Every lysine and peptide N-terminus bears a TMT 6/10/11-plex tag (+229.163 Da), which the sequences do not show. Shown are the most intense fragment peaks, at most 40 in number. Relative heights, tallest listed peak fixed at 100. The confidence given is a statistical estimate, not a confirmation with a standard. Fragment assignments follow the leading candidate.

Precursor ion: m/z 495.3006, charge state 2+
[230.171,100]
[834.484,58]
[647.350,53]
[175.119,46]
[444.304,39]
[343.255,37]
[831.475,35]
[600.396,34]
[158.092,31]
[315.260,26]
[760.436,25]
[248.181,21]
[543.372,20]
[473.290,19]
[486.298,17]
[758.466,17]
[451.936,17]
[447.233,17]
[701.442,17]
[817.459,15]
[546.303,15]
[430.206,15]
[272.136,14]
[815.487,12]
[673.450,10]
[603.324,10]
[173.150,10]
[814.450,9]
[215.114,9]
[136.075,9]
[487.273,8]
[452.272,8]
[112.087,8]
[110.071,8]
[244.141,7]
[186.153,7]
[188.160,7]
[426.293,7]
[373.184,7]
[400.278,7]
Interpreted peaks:
y1	175.119
y5	447.233
y6	546.303
y7	647.350
b1	343.255
b2	444.304
b3	543.372
b4	600.396
b5	701.442
b6	758.466
b7	815.487
y1-NH3	158.092
y2-NH3	215.114
y3-NH3	272.136
y4-NH3	373.184
y5-NH3	430.206
b2-H2O	426.293
a1	315.260
a5	673.450
parent-H2O 2+	486.298
imm(R-NH3)	112.087
cleaved tag	230.171
Best hit: LTVGTGGR (prob. 0.99)
Monoisotopic mass: 988.5868 Da; Protein match: Ajuba LIM protein (AJUBA, A0A8C0P126); Location: 296-303; Species: Canis lupus; Observed mass: 988.587 Da; Order taken from the database: none

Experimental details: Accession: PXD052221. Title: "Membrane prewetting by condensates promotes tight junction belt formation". The material is from Canis lupus familiaris. The enzyme used for digestion was trypsin. Data were collected on Orbitrap Fusion Lumos.